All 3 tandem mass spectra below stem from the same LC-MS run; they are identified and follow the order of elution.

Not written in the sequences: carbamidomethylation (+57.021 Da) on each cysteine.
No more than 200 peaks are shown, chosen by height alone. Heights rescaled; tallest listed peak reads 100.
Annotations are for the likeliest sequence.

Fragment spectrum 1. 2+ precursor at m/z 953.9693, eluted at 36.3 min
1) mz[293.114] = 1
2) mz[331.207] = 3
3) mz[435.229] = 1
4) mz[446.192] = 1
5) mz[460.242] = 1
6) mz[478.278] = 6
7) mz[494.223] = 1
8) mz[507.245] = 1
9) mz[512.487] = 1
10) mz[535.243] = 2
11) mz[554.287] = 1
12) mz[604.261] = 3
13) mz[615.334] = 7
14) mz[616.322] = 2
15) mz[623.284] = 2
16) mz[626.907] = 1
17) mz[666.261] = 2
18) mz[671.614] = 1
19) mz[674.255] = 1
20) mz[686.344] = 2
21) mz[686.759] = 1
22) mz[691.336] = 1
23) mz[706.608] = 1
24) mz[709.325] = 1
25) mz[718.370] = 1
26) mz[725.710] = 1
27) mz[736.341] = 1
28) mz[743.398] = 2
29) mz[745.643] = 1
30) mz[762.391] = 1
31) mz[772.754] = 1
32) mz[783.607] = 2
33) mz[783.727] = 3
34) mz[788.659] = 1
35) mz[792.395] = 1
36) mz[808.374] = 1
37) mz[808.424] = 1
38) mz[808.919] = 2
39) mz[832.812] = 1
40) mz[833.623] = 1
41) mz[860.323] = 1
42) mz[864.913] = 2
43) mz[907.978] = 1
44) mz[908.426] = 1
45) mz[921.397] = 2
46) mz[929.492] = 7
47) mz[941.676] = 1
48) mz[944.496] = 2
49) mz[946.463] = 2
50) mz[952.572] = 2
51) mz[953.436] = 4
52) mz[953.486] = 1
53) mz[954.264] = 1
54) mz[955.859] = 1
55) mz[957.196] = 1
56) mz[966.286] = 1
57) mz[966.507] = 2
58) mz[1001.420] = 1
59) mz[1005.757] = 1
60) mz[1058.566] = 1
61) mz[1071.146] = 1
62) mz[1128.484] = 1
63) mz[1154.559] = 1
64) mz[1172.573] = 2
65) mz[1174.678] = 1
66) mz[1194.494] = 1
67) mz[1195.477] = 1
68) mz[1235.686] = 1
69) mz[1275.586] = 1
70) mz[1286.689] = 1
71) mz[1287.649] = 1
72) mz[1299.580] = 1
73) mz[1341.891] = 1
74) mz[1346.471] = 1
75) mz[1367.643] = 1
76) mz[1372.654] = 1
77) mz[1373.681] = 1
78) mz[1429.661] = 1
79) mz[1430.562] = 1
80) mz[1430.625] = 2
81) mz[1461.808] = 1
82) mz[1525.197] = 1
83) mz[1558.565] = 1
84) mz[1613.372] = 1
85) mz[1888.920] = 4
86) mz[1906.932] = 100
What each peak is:
- 293.114: b2
- 331.207: y3
- 478.278: y4
- 507.245: a4
- 535.243: b4
- 604.261: b5-H2O
- 615.334: y5
- 743.398: y13^2
- 929.492: y8
- 1154.559: y10-H2O
- 1172.573: y10
- 1275.586: b11-NH3
- 1429.661: b12
- 1906.932: prec
Rank 1: YEELSLNETNVHFVGR
Conf.: probable
Modified residues: none
Calculated monoisotopic mass: 1905.9221 Da
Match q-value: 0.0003
Species: Caulobacter vibrioides
Neutral mass: 1905.924 Da

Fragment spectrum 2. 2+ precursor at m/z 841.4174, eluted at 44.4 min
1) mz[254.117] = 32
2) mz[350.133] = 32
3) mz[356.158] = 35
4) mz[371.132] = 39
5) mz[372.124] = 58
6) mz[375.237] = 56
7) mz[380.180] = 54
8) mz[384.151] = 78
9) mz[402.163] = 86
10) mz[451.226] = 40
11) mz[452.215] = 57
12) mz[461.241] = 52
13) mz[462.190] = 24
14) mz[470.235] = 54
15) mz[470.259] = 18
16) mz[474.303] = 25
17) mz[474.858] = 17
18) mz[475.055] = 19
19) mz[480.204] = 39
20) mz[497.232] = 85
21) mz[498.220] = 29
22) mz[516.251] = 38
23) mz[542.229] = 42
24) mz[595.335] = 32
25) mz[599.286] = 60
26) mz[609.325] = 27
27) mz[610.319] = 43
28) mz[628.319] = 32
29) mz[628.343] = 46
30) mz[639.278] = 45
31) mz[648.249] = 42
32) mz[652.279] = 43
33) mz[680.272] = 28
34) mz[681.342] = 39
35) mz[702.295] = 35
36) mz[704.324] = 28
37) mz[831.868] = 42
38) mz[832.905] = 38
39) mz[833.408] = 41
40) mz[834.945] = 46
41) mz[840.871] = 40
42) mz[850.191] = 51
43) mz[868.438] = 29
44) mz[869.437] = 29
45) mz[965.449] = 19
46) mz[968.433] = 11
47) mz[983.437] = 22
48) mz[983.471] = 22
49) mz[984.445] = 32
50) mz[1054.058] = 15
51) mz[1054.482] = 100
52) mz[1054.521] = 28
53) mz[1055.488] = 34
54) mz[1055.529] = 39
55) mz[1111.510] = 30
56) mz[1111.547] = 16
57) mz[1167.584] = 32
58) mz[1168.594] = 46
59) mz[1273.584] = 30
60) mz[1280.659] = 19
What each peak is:
- 375.237: y3
- 384.151: b4-H2O
- 402.163: b4
- 474.303: y4
- 497.232: b5-H2O
- 498.220: b5-NH3
- 610.319: b6-H2O
- 628.319: b6
- 832.905: prec-NH3^2
- 833.408: prec-NH3^2 iso1
- 868.438: y7
- 869.437: y7 iso1
- 965.449: y8-H2O
- 983.471: y8
- 1054.482: y9
- 1055.488: y9 iso1
- 1167.584: y10
- 1168.594: y10 iso1
- 1280.659: y11
Rank 1: EGNTLLADCSFVSLR
Conf.: secure
Modified residues: only the fixed ones
Calculated monoisotopic mass: 1680.8141 Da
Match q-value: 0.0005
Species: Caulobacter vibrioides
Neutral mass: 1680.820 Da

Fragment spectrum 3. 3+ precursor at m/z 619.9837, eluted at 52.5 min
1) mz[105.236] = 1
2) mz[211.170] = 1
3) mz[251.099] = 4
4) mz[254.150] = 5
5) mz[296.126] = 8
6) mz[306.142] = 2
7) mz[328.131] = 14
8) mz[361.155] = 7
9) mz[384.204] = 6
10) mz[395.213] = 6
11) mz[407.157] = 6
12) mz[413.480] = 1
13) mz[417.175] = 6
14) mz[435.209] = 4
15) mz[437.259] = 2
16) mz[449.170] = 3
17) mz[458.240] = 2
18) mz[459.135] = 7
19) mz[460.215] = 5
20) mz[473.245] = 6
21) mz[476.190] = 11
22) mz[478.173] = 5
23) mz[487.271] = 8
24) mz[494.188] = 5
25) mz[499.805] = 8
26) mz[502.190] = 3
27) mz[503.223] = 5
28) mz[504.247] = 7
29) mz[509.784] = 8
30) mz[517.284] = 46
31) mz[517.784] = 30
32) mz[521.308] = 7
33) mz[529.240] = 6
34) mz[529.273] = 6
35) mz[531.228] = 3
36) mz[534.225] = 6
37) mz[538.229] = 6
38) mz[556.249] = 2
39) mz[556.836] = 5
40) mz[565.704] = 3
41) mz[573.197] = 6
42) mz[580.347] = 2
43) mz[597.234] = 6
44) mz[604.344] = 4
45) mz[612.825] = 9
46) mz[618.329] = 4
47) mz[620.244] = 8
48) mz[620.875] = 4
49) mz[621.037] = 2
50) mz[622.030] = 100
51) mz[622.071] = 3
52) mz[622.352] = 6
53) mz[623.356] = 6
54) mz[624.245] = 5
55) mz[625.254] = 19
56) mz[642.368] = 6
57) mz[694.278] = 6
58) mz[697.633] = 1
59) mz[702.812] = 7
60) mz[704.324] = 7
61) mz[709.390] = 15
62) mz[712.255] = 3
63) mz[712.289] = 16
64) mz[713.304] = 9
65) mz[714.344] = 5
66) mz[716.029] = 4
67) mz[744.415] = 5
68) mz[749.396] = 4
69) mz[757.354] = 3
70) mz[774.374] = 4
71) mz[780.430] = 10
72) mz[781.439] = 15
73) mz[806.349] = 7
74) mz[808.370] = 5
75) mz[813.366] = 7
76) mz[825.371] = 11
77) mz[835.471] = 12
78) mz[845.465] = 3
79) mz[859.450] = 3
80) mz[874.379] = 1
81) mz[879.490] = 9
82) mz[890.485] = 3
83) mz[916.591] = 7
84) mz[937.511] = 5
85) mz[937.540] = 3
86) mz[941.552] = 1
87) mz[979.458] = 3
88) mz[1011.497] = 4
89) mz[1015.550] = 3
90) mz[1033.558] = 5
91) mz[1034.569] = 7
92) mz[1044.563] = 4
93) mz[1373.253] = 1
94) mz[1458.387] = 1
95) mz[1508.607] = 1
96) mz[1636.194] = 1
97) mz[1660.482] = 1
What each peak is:
- 251.099: a2
- 254.150: int PGV
- 306.142: int SFA
- 407.157: b3
- 494.188: b4
- 517.284: y10^2
- 517.784: y10^2 iso1
- 521.308: y4
- 604.344: y5-H2O
- 622.352: y5
- 694.278: b6-H2O
- 709.390: y6
- 712.289: b6
- 780.430: y7
- 825.371: b7
- 879.490: y8
- 979.458: b9
- 1015.550: y10-H2O
- 1033.558: y10
Rank 1: DYQSFAIPGVASTFNLK
Conf.: secure
Modified residues: none
Calculated monoisotopic mass: 1856.9309 Da
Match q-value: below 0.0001
Species: Caulobacter vibrioides
Neutral mass: 1856.929 Da

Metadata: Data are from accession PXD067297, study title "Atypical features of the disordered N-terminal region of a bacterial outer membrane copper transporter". The sample comes from Caulobacter vibrioides NA1000. Experimental condition: strain: NA1000; medium: PYE. The proteins underwent trypsin digestion. The instrument used was timsTOF Pro.